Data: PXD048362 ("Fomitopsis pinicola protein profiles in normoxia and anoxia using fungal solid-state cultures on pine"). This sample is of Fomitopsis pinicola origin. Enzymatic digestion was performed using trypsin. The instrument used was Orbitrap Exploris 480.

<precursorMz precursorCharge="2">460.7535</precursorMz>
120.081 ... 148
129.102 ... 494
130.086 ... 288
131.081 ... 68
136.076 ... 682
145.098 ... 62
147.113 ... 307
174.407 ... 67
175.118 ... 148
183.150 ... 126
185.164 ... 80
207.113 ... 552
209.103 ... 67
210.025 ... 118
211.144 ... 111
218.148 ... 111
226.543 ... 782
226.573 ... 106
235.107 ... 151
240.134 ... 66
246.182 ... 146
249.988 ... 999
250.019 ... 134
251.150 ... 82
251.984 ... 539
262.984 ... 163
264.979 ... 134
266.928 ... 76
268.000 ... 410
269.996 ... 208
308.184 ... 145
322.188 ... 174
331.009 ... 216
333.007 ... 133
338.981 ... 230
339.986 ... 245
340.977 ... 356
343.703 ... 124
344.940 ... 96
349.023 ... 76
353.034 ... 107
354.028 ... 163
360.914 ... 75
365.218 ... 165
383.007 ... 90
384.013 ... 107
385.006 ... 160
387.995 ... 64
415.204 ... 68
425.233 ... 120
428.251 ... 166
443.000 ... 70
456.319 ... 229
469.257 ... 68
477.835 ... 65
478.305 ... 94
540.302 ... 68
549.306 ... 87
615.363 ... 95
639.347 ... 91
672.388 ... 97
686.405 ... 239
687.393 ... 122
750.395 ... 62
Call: AYAHLFAK (99%)
Theoretical neutral mass: 919.4916 Da | Error: +0.9 ppm | Measured neutral mass: 919.492 Da
Assignments:
120.081 ... 148 imm. F
129.102 ... 494 y1-H2O
130.086 ... 288 y1-NH3
131.081 ... 68 ?
136.076 ... 682 imm. Y
145.098 ... 62 ?
147.113 ... 307 y1
174.407 ... 67 ?
175.118 ... 148 ?
183.150 ... 126 ?
185.164 ... 80 ?
207.113 ... 552 a2
209.103 ... 67 ?
210.025 ... 118 ?
211.144 ... 111 ?
218.148 ... 111 y2
226.543 ... 782 ?
226.573 ... 106 ?
235.107 ... 151 b2
240.134 ... 66 ?
246.182 ... 146 ?
249.988 ... 999 ?
250.019 ... 134 ?
251.150 ... 82 ?
251.984 ... 539 ?
262.984 ... 163 ?
264.979 ... 134 ?
266.928 ... 76 ?
268.000 ... 410 ?
269.996 ... 208 ?
308.184 ... 145 y5++
322.188 ... 174 int(AHL)
331.009 ... 216 ?
333.007 ... 133 ?
338.981 ... 230 ?
339.986 ... 245 ?
340.977 ... 356 ?
343.703 ... 124 y6++
344.940 ... 96 ?
349.023 ... 76 ?
353.034 ... 107 ?
354.028 ... 163 ?
360.914 ... 75 ?
365.218 ... 165 y3
383.007 ... 90 ?
384.013 ... 107 ?
385.006 ... 160 ?
387.995 ... 64 ?
415.204 ... 68 ?
425.233 ... 120 y7++
428.251 ... 166 ?
443.000 ... 70 ?
456.319 ... 229 ?
469.257 ... 68 int(AHLF)
477.835 ... 65 ?
478.305 ... 94 y4
540.302 ... 68 ?
549.306 ... 87 ?
615.363 ... 95 y5
639.347 ... 91 ?
672.388 ... 97 ?
686.405 ... 239 y6
687.393 ... 122 ?
750.395 ... 62 ?